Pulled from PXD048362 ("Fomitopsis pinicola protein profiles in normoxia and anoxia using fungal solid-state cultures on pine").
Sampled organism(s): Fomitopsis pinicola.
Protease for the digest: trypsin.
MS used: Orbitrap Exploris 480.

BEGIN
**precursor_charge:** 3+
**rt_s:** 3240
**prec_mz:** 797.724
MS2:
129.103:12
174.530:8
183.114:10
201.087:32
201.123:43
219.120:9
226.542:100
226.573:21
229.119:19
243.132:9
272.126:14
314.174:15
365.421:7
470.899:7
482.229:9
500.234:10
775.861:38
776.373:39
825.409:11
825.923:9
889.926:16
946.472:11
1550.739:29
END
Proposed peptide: EVAEAIEVPTGEKDENGTVFEK (weak)
Matched peaks: 129.103 y1-H2O+; 201.123 a2+; 229.119 b2+; 272.126 internal AEA; 314.174 internal EAI; 482.229 b5-H2O+; 500.234 b5+; 825.409 y15++; 889.926 y16++; 946.472 y17++; 1550.739 y14+